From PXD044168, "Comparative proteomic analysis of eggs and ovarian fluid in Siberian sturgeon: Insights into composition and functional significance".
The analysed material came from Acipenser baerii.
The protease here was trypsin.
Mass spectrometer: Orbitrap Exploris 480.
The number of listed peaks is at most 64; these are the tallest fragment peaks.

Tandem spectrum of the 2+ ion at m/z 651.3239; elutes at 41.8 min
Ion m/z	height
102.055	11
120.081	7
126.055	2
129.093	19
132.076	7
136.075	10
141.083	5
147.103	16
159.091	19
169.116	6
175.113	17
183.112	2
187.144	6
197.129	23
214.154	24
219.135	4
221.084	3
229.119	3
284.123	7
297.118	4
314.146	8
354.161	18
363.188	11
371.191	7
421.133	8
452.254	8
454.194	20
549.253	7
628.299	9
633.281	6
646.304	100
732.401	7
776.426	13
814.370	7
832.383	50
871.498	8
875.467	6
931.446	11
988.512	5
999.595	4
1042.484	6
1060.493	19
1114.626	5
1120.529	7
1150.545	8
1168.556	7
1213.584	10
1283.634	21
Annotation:
| m/z | ion |
|---|---|
| 363.188 | y3 |
| 549.253 | y5 |
| 646.304 | y6 |
| 832.383 | y7 |
| 931.446 | y8 |
| 1060.493 | y9 |
| 371.191 | b3 |
| 628.299 | y6-H2O |
| 814.370 | y7-H2O |
| 1042.484 | y9-H2O |
| 354.161 | b3-NH3 |
| 452.254 | b4-H2O |
| 214.154 | a2 |
| 229.119 | internal-EV |
| 284.123 | internal-PAD |
| 102.055 | Imm-E |
| 159.091 | Imm-W |
Interpretation: QLEVWPADSEK
Est. probability: 99%
Modifications: none; Molecular formula: C58H88N14O20; Precursor error: +2.5 ppm; Precursor neutral mass: 1300.633 Da